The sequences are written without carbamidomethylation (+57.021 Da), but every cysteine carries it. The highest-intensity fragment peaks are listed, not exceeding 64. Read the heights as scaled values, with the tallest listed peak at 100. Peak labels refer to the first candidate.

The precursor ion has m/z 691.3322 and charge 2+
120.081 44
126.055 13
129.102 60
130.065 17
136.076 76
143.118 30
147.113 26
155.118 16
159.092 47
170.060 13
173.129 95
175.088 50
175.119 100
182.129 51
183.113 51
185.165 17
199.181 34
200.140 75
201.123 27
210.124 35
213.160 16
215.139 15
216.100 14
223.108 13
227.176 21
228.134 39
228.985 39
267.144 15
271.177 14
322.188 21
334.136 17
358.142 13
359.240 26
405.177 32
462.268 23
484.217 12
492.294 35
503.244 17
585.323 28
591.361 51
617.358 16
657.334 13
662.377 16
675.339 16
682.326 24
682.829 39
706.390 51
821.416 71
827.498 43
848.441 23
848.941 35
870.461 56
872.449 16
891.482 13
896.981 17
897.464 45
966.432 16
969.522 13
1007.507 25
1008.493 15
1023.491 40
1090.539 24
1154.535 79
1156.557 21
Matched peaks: {"imm F": 120.081, "imm W": 159.092, "y1": 175.119, "a2": 200.140, "b2-H2O": 210.124, "b2": 228.134, "y2": 322.188, "b3-NH3": 358.142, "y4": 492.294, "y5": 591.361, "parent-H2O²⁺": 682.326, "parent-NH3²⁺": 682.829, "y6": 706.390, "y7": 821.416, "y8": 1007.507, "y9-CH4SO": 1090.539, "y9": 1154.535}
Best candidate: QVM(+15.99)WDDVGIFR, probability 98%
Chemical formula: C62H92N16O18S; Calculated monoisotopic mass: 1380.6496 Da; Mass error: +0.2 ppm; Matched intensity: 38%; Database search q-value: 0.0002; Precursor neutral mass: 1380.650 Da

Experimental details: Sample details: organism: Metallosphaera javensis; material: whole cells; treatment: none (host monoculture). The peptides come from proteins digested with trypsin. The fragmentation method was HCD, and the measurements were made on Orbitrap Exploris 480.